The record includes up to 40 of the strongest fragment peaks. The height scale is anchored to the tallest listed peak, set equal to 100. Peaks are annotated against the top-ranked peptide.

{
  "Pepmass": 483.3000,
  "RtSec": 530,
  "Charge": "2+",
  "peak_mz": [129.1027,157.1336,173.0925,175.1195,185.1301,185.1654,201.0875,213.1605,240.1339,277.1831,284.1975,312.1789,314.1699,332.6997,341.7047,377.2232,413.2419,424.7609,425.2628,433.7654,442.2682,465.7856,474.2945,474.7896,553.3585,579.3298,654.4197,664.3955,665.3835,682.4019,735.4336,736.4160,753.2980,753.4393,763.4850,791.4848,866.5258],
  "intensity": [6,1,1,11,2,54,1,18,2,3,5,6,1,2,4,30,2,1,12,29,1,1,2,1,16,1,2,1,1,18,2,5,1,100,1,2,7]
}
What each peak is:
175.1195  y1
312.1789  y2
425.2628  y3
553.3585  y4
277.1831  y4++
682.4019  y5
341.7047  y5++
753.4393  y6
377.2232  y6++
866.5258  y7
433.7654  y7++
213.1605  b2
284.1975  b3
413.2419  b4
654.4197  b6
791.4848  b7
664.3955  y5-H2O
332.6997  y5-H2O++
735.4336  y6-H2O
736.4160  y6-NH3
424.7609  y7-H2O++
185.1654  a2
763.4850  a7
474.2945  parent-H2O++
474.7896  parent-NH3++
157.1336  int IA-CO
173.0925  int AE-CO
185.1301  int IA
201.0875  int AE
314.1699  int IAE
442.2682  int IAEK
Best match: VIAEKLHR
Posterior probability: 0.99
Molecular formula: C43H76N14O11 | Calculated mass: 964.5818 Da | Precursor error: +3.8 ppm | Intensity explained: 96% | Cleavages seen: 7 of 7 | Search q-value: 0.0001 | Neutral mass: 964.585 Da | Order not fixed by the main ion series: none

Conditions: The analysed material came from Desulfofundulus sp. TPOSR. For digestion, trypsin was used. The spectra come from Orbitrap Exploris 480, and fragmentation was by HCD.